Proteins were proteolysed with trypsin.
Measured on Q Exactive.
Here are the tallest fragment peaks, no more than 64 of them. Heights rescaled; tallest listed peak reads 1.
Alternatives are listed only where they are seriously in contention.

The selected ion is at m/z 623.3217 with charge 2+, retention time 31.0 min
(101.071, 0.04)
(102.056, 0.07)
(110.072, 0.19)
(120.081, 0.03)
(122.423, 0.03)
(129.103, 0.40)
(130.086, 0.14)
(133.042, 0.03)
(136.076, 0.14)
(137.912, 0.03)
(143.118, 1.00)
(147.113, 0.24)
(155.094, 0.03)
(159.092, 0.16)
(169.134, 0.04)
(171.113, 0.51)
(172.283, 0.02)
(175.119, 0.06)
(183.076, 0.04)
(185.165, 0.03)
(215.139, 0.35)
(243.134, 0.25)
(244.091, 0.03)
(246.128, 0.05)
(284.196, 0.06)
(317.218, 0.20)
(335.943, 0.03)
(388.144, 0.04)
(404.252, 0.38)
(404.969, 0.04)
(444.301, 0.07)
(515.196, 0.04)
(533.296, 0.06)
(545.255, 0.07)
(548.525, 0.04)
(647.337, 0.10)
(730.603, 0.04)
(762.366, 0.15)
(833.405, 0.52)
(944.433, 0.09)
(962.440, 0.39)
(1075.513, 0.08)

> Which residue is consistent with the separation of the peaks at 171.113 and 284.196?
Gap: 113.083 | Match: leucine or isoleucine (L/I) | Residue mass: 113.084

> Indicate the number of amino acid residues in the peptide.
Its length is 12 residues.

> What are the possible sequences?
- AVIEADNESGLK, firm

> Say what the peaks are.
m/z 143.118: a2+
m/z 833.405: y8+
m/z 171.113: b2+
m/z 129.103: y1-H2O+
m/z 962.440: y9+
m/z 404.252: y4+
m/z 215.139: IE-CO internal
m/z 243.134: IE internal
m/z 147.113: y1+
m/z 317.218: y3+
m/z 762.366: y7+
m/z 130.086: y1-NH3+
m/z 647.337: y6+
m/z 944.433: y9-H2O+
m/z 102.056: immonium E
m/z 284.196: b3+
m/z 533.296: y5+

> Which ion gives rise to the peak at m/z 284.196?
Identity of m/z 284.196: b3+ - the first 3 residues (AVI), charge 1+.

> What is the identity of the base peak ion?
m/z 143.118 is assigned as a2+, that is, the first 2 residues (AV), charge 1+, minus CO.

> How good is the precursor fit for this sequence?
The calculated m/z comes out at 623.3197, for an error of +3.2 ppm.